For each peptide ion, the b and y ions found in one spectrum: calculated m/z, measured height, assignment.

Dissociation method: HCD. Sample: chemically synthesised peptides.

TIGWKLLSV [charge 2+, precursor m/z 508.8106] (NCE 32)
  118.086; 29.0% y1
  205.118; 55.0% y2
  215.139; 67.0% b2
  272.160; 11.0% b3
  318.202; 5.0% y3
  559.381; 31.0% y5
  699.419; 15.0% b6
  745.461; 10.0% y6
  802.482; 100.0% y7
  812.503; 11.0% b7
  899.535; 9.0% b8

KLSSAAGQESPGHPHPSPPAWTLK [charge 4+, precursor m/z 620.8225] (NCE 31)
  147.113; 26.8% y1
  242.186; 9.8% b2
  260.197; 9.8% y2
  279.666; 4.9% b6^2
  308.177; 7.3% b7^2
  329.218; 2.4% b3
  358.211; 7.3% y6^2
  361.245; 7.3% y3
  372.206; 7.3% b8^2
  406.737; 53.7% y7^2
  436.727; 9.8% b9^2
  480.243; 7.3% b10^2
  487.287; 34.2% b5
  498.779; 17.1% y9^2
  507.937; 19.5% y14^3
  536.948; 4.9% y15^3
  547.324; 4.9% y4
  557.280; 7.3% b12^2
  558.325; 43.9% b6
  589.292; 4.9% b18^3
  615.346; 26.8% b7
  615.835; 12.2% y11^2
  621.643; 53.7% b19^3
  645.322; 2.4% b20^3
  665.334; 9.8% y19^3
  674.336; 4.9% b14^2
  684.365; 9.8% y12^2
  707.348; 7.3% b21^3
  712.875; 9.8% y13^2
  715.414; 14.6% y6
  742.866; 12.2% b15^2
  743.405; 43.9% b8
  761.402; 100.0% y14^2
  791.392; 4.9% b16^2
  804.918; 53.7% y15^2
  812.466; 46.3% y7
  834.908; 7.3% b17^2
  869.439; 26.8% y16^2
  872.447; 24.4% b9
  899.499; 7.3% y8
  933.468; 4.9% y17^2
  959.479; 9.8% b10
  961.979; 7.3% y18^2
  967.479; 4.9% b20^2
  996.551; 29.3% y9
  1230.663; 19.5% y11
  1250.612; 2.4% b13

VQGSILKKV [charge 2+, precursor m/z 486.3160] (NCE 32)
  118.086; 8.0% y1
  228.134; 53.0% b2
  246.181; 25.0% y2
  285.156; 9.0% b3
  372.753; 6.0% y7^2
  374.276; 30.0% y3
  427.777; 37.0% b8^2
  436.782; 25.0% y8^2
  487.360; 12.0% y4
  687.476; 9.0% y6
  744.498; 100.0% y7
  854.546; 6.0% b8
  872.556; 15.0% y8

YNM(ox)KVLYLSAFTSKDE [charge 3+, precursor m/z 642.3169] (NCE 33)
  148.060; 10.8% y1
  278.114; 16.9% b2
  363.669; 12.3% y6^2
  383.202; 4.6% b6^2
  391.182; 49.2% y3
  425.149; 16.9% b3
  464.733; 9.2% b7^2
  478.214; 69.2% y4
  521.276; 3.1% b8^2
  553.244; 9.2% b4
  564.792; 3.1% b9^2
  579.262; 100.0% y5
  652.312; 20.0% b5
  726.330; 69.2% y6
  765.396; 35.4% b6
  797.368; 30.8% y7
  824.419; 3.1% y14^2
  884.400; 55.4% y8
  889.445; 3.1% b15^2
  928.460; 29.2% b7
  997.484; 12.3% y9
  1041.544; 6.2% b8
  1160.547; 3.1% y10
  1199.613; 3.1% b10